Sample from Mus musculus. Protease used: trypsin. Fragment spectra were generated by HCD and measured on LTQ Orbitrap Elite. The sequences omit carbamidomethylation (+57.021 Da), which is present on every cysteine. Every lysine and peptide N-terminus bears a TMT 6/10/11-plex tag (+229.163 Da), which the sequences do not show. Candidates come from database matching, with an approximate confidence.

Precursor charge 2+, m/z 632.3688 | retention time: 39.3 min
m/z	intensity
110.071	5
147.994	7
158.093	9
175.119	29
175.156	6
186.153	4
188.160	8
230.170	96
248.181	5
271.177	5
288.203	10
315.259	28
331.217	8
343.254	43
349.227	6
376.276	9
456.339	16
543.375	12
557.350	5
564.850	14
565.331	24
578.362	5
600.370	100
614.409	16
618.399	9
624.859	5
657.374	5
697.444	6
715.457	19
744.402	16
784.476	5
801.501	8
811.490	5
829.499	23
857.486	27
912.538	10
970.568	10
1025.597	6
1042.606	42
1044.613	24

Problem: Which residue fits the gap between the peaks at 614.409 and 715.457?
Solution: The peaks are 101.048 apart, matching threonine (T) with residue mass 101.048.

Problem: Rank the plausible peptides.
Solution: LLSATNM[Oxidation]LR
Posterior probability: 99%
Competing matches: none

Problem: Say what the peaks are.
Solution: y(1)-NH3 (158.093); y(1) (175.119); tag ion (230.170); y(2)-NH3 (271.177); y(2) (288.203); a(1) (315.259); b(1) (343.254); b(2) (456.339); b(3) (543.375); prec-CH4SO²⁺ (600.370); b(4) (614.409); b(5)-H2O (697.444); b(5) (715.457); y(7)-CH4SO (744.402); a(6) (801.501); b(6)-H2O (811.490); b(6) (829.499); y(8)-CH4SO (857.486); b(7)-CH4SO (912.538)

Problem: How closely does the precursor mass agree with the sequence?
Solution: The m/z should be 632.3683 in theory, so the error is +0.9 ppm.